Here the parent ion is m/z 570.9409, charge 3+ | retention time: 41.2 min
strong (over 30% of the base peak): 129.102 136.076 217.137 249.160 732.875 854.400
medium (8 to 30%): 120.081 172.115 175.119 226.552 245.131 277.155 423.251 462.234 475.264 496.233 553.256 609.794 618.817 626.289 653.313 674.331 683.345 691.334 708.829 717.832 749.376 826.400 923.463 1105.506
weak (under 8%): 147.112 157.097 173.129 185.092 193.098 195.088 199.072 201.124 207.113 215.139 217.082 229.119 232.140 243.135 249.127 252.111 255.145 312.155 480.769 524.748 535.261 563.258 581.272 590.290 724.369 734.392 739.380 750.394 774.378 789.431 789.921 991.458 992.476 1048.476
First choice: YIESLGGHYTDNVSR
Certainty: almost certain, 99%
Modifications: none; Calculated mass: 1709.8009 Da; Error: -0.0 ppm; Cleavages seen: 12 of 14; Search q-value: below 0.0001; Source protein: DNA ligase (ligA, H9UB41); Protein positions: 611-625; Precursor neutral mass: 1709.801 Da; Order not shown by the fragments: N12-S14
Marked peaks: imm Y 136.076; int SL-CO 173.129; y1 175.119; int GH 195.088; int ES-H2O 199.072; int SL 201.124; int IE-CO 215.139; int ES 217.082; int IE 243.135; a2 249.160; int GGH 252.111; b2 277.155; y4 475.264; y8++ 496.233; y9++ 524.748; y10++ 553.256; y5 590.290; y11++ 609.794; y12++ 653.313; y6 691.334; y13-H2O++ 708.829; y13++ 717.832; y14++ 774.378; y7 854.400; y8 991.458; y9 1048.476; y10 1105.506

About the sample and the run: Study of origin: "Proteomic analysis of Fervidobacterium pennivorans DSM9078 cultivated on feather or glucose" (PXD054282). organism=Fervidobacterium pennivorans DSM 9078. Sample details: strain: DSM 9078; genome: CP003260. The proteins underwent trypsin digestion. Instrument used: Orbitrap Exploris 480.